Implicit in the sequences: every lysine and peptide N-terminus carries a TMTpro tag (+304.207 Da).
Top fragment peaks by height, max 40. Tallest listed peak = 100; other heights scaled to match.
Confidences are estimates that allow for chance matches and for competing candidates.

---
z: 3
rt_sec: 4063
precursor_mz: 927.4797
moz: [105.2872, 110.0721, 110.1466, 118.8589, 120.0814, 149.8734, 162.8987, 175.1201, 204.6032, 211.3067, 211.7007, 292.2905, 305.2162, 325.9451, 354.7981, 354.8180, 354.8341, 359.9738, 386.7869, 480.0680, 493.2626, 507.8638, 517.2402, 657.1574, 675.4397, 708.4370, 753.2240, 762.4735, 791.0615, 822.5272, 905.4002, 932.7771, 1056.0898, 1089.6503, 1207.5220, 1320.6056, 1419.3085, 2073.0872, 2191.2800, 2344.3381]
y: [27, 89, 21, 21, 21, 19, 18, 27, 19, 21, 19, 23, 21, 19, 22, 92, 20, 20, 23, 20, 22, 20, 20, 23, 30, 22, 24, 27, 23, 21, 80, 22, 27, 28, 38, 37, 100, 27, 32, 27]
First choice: ALVSSVIDSFHITSNPSASESGDR - good
PTMs: only the fixed ones; Formula: C112[13C]7H191N31[15N]2O43; Calculated mass: 2779.3949 Da; Precursor mass error: +8.0 ppm; Matched intensity: 33%; Backbone bonds with an ion: 7 of 23; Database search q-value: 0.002; Observed mass: 2779.417 Da; Residues the ladder does not order: A1-S4, V6-D8, S9-H11, T13-N15, P16-D23
Matched peaks: 110.0721: immonium H | 120.0814: immonium F | 175.1201: y1 | 305.2162: tag ion | 675.4397: b4 | 762.4735: b5 | 905.4002: y9 | 1089.6503: b8 | 1207.5220: y12 | 1320.6056: y13

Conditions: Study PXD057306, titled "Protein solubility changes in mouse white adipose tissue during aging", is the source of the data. Sample source (organism): Mus musculus. The sample: run type: fraction series; material: white adipose tissue; fraction: basic pH reverse phase fraction 12. The peptides come from proteins digested with trypsin. These are HCD spectra acquired on Q Exactive HF.